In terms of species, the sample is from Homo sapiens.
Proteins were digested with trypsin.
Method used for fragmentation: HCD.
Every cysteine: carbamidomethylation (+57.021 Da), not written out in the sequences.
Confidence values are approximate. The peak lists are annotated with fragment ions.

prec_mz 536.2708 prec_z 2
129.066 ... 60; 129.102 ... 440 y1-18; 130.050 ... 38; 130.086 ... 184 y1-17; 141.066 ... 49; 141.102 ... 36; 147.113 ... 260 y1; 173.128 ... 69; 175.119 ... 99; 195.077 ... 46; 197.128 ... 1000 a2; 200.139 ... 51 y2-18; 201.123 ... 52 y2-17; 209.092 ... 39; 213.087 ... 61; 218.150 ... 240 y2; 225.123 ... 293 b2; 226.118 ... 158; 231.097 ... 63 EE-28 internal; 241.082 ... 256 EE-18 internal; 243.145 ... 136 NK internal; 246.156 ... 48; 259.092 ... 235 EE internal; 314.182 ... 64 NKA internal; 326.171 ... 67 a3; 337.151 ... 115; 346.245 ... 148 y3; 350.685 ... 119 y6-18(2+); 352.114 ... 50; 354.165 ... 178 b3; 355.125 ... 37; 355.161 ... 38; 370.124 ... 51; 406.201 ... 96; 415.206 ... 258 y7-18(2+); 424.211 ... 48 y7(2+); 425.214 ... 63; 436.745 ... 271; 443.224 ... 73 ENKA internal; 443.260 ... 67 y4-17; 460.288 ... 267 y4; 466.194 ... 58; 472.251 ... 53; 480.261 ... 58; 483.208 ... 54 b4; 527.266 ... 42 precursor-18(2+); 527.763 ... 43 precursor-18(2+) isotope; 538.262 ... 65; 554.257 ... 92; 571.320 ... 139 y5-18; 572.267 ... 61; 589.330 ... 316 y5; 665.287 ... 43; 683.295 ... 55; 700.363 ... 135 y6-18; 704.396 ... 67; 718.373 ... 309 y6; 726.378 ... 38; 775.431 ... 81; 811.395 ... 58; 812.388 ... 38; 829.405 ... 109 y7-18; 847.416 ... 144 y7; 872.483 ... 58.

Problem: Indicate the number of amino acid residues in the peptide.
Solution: Length: 9 residues.

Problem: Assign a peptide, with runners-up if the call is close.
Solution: [-17.0265]-QLEEENKAK
Match probability: 99%

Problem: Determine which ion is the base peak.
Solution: The peak at m/z 197.128 comes from a2, that is, the first 2 residues (QL), charge 1+, minus CO.

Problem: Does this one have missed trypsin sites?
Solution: 1 missed, following K7.

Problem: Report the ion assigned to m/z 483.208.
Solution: m/z 483.208 is identified as b4, representing the first 4 residues (QLEE), charge 1+.